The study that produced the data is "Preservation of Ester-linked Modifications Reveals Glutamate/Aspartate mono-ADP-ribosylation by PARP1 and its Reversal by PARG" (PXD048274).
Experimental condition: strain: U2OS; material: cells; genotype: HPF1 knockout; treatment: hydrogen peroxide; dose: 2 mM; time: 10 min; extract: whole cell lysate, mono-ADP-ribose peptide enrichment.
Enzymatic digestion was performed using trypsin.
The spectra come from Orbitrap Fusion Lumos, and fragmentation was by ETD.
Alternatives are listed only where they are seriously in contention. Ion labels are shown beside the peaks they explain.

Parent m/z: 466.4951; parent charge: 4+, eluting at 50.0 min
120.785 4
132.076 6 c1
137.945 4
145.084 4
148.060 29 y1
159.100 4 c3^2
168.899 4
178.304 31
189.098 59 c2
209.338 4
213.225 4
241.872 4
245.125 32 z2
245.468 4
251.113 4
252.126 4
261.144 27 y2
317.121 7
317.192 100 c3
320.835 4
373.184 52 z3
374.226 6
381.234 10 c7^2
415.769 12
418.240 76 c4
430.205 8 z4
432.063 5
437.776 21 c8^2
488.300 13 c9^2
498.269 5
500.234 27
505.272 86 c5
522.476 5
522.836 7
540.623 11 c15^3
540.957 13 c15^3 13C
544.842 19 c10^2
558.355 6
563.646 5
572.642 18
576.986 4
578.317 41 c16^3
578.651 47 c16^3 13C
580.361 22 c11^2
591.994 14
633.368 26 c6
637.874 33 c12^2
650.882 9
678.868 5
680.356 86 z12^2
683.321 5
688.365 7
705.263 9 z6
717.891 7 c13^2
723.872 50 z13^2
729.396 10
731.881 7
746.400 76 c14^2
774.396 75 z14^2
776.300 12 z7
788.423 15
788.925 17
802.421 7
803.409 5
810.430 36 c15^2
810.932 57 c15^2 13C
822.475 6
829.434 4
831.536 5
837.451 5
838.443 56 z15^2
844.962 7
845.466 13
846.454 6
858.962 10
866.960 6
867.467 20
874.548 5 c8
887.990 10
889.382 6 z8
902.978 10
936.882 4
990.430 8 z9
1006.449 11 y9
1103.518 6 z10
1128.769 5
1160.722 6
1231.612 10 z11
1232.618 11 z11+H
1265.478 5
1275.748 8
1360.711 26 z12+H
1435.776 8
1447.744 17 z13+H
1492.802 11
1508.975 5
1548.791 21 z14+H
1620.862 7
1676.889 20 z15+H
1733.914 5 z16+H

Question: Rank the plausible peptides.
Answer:
  NGKTSKKITIADC[+57.0215]GQLE (confidence 99%)

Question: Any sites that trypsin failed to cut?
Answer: Missed cleavages: 3; C-terminal to K3, K6 and K7.

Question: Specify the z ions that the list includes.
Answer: z2, z3, z4, z6, z7, z8, z9, z10, z11, z12, z13, z14 and z15.

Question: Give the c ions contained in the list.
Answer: c1, c2, c3, c4, c5, c6, c7, c8, c9, c10, c11, c12, c13, c14, c15 and c16.